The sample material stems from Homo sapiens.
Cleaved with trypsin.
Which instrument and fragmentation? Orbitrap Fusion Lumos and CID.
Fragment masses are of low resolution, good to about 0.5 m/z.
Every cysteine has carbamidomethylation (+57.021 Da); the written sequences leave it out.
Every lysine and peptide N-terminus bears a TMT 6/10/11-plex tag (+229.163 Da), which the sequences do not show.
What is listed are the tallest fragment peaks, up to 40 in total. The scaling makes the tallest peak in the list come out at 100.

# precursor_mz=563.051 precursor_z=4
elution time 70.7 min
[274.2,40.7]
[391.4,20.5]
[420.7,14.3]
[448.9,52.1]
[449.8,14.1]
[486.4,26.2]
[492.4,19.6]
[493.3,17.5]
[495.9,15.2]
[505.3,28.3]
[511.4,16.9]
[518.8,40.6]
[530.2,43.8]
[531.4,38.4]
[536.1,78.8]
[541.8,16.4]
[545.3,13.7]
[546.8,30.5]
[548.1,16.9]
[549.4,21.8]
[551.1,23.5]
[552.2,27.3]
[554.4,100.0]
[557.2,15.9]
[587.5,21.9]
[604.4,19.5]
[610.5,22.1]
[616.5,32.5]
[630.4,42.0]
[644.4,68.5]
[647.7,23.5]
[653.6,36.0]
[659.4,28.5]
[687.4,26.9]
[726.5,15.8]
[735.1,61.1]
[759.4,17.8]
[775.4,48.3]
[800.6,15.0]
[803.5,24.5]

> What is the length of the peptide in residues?
It contains 18 residues.

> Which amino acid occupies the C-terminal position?
It is arginine (R).

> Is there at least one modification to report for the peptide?
No modifications to list.

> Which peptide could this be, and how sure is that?
  ISTIHDILHSQGNNSEVR 99%

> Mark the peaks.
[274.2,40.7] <y2>
[391.4,20.5] <b5^2>
[420.7,14.3] <unknown>
[448.9,52.1] <b6^2>
[449.8,14.1] <unknown>
[486.4,26.2] <unknown>
[492.4,19.6] <unknown>
[493.3,17.5] <unknown>
[495.9,15.2] <y9^2>
[505.3,28.3] <b7^2>
[511.4,16.9] <unknown>
[518.8,40.6] <unknown>
[530.2,43.8] <unknown>
[531.4,38.4] <unknown>
[536.1,78.8] <y14^3>
[541.8,16.4] <unknown>
[545.3,13.7] <unknown>
[546.8,30.5] <unknown>
[548.1,16.9] <unknown>
[549.4,21.8] <unknown>
[551.1,23.5] <unknown>
[552.2,27.3] <unknown>
[554.4,100.0] <unknown>
[557.2,15.9] <unknown>
[587.5,21.9] <unknown>
[604.4,19.5] <y5>
[610.5,22.1] <unknown>
[616.5,32.5] <b15^3 or a4>
[630.4,42.0] <b9^2>
[644.4,68.5] <b4>
[647.7,23.5] <unknown>
[653.6,36.0] <unknown>
[659.4,28.5] <unknown>
[687.4,26.9] <unknown>
[726.5,15.8] <unknown>
[735.1,61.1] <y13^2>
[759.4,17.8] <unknown>
[775.4,48.3] <y7>
[800.6,15.0] <unknown>
[803.5,24.5] <y14^2>

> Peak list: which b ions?
b4, b5, b6, b7 and b9.

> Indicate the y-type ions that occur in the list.
y2, y5, y7, y9, y13 and y14.

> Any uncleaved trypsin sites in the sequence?
Missed sites: 0.

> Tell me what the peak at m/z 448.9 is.
That peak, m/z 448.9, is b6^2: the first 6 residues (ISTIHD), charge 2+.